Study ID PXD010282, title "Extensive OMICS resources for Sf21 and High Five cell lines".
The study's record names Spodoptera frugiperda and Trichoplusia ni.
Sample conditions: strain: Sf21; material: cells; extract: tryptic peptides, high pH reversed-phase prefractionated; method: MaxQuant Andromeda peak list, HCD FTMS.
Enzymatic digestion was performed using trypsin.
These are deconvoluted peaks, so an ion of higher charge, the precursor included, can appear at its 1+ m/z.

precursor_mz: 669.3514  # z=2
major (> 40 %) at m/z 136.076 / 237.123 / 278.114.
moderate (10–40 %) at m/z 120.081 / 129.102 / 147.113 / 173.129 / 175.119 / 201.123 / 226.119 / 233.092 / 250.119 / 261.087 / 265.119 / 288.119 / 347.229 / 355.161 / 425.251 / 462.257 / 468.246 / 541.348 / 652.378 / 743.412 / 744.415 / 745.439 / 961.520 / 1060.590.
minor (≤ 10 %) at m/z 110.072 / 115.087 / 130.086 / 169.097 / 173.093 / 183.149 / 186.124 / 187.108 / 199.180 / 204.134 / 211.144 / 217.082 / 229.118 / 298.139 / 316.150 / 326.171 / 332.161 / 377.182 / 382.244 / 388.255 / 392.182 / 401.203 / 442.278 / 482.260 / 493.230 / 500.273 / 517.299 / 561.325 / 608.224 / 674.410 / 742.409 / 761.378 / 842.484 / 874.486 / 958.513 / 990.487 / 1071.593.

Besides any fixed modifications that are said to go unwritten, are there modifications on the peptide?
No reportable modification.

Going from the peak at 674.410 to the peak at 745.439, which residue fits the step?
The residue matching the gap of 71.029 is alanine (A), residue mass 71.037.

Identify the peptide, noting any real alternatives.
YNVSEALVDTVK (0.99)

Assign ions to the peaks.
129.102 y_1-H2O | 130.086 y_1-NH3 | 136.076 imm(Y) | 147.113 y_1 | 250.119 a_2 | 261.087 b_2-NH3 | 278.114 b_2 | 288.119 internal SEA | 298.139 internal VSE-H2O | 316.150 internal VSE | 347.229 y_3 | 377.182 b_3 | 401.203 internal SEAL | 462.257 y_4 | 561.325 y_5 | 674.410 y_6 | 745.439 y_7 | 874.486 y_8 | 961.520 y_9 | 1060.590 y_10

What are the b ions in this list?
b2 and b3.

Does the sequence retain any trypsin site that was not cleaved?
None present.

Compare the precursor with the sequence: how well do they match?
Using the theoretical m/z of 669.3510, one obtains an error of +0.6 ppm.

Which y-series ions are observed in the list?
y1, y3, y4, y5, y6, y7, y8, y9 and y10.